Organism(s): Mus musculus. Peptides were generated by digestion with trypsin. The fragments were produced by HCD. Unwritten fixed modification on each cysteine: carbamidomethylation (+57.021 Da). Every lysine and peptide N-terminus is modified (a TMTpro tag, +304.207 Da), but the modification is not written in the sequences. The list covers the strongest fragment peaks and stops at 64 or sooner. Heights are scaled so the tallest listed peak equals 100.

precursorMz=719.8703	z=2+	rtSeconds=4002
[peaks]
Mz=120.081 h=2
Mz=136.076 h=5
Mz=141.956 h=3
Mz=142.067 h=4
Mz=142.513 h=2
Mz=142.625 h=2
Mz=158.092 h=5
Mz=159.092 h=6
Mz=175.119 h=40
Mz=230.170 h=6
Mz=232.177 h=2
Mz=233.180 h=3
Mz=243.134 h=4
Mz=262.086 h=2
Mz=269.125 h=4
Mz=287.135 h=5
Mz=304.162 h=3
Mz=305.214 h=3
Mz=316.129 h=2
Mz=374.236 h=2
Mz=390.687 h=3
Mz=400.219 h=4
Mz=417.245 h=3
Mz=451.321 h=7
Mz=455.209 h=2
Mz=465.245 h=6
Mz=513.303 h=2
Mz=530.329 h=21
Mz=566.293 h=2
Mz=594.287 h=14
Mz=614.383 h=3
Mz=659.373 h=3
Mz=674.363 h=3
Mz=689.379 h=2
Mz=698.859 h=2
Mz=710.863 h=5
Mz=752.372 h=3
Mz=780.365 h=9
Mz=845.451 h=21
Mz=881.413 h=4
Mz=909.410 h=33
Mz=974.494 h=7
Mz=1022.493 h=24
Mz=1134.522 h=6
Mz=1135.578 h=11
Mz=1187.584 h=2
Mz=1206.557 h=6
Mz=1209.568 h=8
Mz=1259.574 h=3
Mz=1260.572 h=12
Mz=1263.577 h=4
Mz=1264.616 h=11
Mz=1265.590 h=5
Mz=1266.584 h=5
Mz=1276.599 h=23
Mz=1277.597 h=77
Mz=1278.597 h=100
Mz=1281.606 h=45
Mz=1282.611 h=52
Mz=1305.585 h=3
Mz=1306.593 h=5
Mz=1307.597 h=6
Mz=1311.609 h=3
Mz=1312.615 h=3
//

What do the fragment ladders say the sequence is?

Neutral precursor mass: 1437.726 Da, from m/z 719.8703 at charge 2+.

Series: y; read from: C-terminus; start: water plus a proton (19.018):
y1 175.119: +156.101 = R
y2 304.162: +129.043 = E
y3 417.245: +113.083 = L/I
y4 530.329: +113.084 = L/I
y5 659.373: +129.044 = E
y6 845.451: +186.078 = W
y7 974.494: +129.043 = E
The last y ion falls 464.24 short of MH+, which corresponds to C(+57.02) with the terminal +304.21

b ladder, read from the N-terminal end, beginning with a proton (1.007):
b1 465.245: +464.238 = C(+57.02) with the terminal +304.21
b2 594.287: +129.042 = E
b3 780.365: +186.078 = W
b4 909.410: +129.045 = E
b5 1022.493: +113.083 = L/I
b6 1135.578: +113.085 = L/I
b7 1264.616: +129.038 = E
Subtract the last b ion from the whole peptide (MH+, less water): 156.11 = R

Result: CEWELLER, 1437.725 Da (calculated). These steps cannot tell L from I.

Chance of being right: 0.99
Identified fragments: {"y1": 175.119, "b4": 909.410, "b5": 1022.493, "y4": 530.329, "y6": 845.451, "b2": 594.287, "b7": 1264.616, "b6": 1135.578, "b3": 780.365, "y7": 974.494, "b1": 465.245, "imm(W)": 159.092, "y1-NH3": 158.092, "y2-NH3": 287.135, "parent-H2O(2+)": 710.863, "a4": 881.413, "y3-NH3": 400.219, "y5": 659.373, "a3": 752.372, "y3": 417.245, "y2": 304.162, "cleaved tag": 305.214, "a2": 566.293, "y4-NH3": 513.303}